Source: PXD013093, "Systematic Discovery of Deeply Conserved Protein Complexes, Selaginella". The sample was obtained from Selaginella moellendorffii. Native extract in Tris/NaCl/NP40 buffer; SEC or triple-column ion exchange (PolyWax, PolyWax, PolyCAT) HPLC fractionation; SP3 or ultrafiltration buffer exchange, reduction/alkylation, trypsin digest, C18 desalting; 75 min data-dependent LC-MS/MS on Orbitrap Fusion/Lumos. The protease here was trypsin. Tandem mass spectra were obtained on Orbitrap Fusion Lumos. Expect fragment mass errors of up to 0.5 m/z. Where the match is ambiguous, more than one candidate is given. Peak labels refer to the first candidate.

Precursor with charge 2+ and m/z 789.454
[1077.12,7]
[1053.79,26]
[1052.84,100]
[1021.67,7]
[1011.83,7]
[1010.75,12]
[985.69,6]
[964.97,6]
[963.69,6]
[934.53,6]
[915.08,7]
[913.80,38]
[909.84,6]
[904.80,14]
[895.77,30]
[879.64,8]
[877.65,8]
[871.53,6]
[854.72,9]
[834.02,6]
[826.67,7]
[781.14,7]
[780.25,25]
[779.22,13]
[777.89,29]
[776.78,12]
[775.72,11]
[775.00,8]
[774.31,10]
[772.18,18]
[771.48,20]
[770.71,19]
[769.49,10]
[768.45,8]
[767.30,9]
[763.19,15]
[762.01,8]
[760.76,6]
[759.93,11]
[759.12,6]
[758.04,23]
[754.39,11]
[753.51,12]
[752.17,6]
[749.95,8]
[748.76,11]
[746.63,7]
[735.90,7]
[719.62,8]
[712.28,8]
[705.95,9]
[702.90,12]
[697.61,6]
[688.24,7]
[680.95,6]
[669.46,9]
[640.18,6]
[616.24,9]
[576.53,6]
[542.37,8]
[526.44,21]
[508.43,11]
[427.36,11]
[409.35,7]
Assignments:
669.46	y6+
770.71	y7+ +T
1052.84	y11+
576.53	y12++ +V
427.36	b4+
526.44	b5+ +V
909.84	b10+
753.51	y7-NH3+
409.35	b4-H2O+
508.43	b5-H2O+
719.62	b8-H2O+
1053.79	y11+ 13C
Rank 1: TLVLVPGGATPTPAQR
Match confidence: 90%
Also possible: none
Mods: none
Matched intensity: 30%
Bond coverage: 4 of 15
Order not fixed by the main ion series: T1-L4, P6-A9, P11-R16